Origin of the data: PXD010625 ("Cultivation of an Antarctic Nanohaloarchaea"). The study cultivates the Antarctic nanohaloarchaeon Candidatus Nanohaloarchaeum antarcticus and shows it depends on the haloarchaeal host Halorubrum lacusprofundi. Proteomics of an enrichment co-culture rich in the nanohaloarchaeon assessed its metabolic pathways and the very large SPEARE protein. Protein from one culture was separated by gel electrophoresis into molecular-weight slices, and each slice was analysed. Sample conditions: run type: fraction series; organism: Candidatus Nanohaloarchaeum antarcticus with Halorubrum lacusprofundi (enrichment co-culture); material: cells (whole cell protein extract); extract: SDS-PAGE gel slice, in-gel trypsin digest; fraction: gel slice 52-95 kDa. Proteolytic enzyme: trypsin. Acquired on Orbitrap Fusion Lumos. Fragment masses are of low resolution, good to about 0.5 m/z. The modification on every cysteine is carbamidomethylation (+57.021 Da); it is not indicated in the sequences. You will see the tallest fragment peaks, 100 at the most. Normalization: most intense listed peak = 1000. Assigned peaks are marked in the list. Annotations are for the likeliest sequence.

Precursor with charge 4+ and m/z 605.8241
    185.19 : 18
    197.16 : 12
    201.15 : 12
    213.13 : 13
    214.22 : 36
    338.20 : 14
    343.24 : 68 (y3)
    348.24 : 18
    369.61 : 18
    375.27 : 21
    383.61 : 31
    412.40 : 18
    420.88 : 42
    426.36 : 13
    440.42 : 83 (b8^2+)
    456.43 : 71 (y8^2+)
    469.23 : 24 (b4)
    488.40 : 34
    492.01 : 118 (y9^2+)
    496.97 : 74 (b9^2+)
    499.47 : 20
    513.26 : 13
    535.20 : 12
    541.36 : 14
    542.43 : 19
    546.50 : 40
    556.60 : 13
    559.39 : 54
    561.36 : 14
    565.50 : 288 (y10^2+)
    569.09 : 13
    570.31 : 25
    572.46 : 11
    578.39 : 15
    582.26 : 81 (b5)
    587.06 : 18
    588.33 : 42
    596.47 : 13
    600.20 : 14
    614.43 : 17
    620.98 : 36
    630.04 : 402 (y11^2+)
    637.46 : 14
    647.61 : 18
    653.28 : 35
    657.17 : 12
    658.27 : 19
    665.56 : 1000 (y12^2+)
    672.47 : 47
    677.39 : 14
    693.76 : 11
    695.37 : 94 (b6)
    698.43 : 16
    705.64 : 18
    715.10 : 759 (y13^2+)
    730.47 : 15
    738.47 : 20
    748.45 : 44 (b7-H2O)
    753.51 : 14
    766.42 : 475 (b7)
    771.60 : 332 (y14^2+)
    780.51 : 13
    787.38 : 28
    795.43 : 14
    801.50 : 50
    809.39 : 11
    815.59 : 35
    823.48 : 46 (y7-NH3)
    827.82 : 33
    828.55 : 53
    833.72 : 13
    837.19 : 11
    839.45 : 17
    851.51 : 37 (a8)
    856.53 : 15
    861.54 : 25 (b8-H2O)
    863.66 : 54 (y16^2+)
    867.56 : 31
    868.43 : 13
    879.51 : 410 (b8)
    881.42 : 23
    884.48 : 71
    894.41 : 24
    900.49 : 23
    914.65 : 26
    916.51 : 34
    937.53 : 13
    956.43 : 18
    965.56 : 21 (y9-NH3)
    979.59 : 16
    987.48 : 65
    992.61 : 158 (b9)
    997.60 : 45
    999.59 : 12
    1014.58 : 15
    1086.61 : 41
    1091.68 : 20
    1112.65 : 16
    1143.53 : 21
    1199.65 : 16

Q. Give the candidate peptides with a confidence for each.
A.
- EHAMLIALLVAEFAAPERDAPR (prob. 0.99)

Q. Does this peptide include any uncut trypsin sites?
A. It contains 1, located after R18.

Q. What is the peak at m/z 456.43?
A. m/z 456.43 = y8^2+; the last 8 residues (APERDAPR), charge 2+.